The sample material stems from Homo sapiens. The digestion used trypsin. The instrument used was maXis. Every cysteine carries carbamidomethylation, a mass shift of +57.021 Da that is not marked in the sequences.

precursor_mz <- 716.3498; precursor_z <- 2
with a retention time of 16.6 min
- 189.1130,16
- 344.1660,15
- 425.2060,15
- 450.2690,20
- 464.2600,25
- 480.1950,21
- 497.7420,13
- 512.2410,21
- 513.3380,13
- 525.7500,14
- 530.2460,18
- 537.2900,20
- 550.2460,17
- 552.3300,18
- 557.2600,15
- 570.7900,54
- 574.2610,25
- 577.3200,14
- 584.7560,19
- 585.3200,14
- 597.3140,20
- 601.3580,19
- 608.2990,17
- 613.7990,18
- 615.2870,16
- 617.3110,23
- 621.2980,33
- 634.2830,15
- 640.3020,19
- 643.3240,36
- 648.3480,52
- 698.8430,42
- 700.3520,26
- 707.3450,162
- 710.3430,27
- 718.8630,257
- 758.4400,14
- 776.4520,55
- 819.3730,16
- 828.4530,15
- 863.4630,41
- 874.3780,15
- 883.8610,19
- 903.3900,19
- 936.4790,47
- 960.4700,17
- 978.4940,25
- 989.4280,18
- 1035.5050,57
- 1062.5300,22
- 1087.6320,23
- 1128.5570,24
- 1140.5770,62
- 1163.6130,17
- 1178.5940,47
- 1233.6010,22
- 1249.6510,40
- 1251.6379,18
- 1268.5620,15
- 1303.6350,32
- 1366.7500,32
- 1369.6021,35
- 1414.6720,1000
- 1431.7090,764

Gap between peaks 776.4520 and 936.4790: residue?
The residue matching the gap of 160.0270 is cysteine (C) with carbamidomethylation, residue mass 160.0306.

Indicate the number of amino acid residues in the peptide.
A total of 12 residues.

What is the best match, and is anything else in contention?
QYGFCKATLSEK (confidence 99%)

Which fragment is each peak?
570.79 -> y10++, 577.32 -> y5+, 707.35 -> prec-H2O++, 758.44 -> y7-H2O+, 776.45 -> y7+, 936.48 -> y8+, 1140.58 -> y10+, 1268.56 -> b11-NH3+, 1303.64 -> y11+

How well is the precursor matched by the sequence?
theoretical_mz=716.3505; error=-0.9 ppm.

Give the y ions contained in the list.
y5, y7, y8, y10 and y11.

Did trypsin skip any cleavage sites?
n = 1; after K6.